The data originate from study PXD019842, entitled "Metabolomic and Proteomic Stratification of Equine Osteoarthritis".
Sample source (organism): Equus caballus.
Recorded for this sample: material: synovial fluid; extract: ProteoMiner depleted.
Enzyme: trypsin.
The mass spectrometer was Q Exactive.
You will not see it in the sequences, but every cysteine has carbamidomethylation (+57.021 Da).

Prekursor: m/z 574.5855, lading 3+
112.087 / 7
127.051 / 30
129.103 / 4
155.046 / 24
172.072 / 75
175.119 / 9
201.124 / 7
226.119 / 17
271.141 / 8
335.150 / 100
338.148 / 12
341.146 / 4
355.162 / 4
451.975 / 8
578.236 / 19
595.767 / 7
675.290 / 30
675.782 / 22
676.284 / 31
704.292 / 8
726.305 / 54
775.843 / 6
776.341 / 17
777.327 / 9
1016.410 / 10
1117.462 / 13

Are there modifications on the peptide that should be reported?
No reportable modification.

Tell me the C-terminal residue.
Arginine (R).

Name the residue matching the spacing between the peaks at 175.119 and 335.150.
Here the gap is 160.031, a match for cysteine (C) with carbamidomethylation with its residue mass of 160.031.

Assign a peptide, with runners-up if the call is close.
GNVTCERETPGADCR (confidence 99%)

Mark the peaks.
112.09 -> imm R-NH3; 155.05 -> b2-NH3+; 172.07 -> b2+; 175.12 -> y1+; 201.12 -> VT internal; 226.12 -> PGA internal; 271.14 -> b3+; 335.15 -> y2+; 338.15 -> y6++; 341.15 -> PGAD internal; 355.16 -> b4-NH3+; 578.24 -> y5+; 595.77 -> y10++; 675.29 -> y6+; 675.78 -> y11++; 676.28 -> y11++ iso1; 726.31 -> y12++; 775.84 -> y13++; 776.34 -> y7+

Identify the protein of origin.
Fascin (FSCN1, A0A3Q2LLZ6), residues 76 to 90.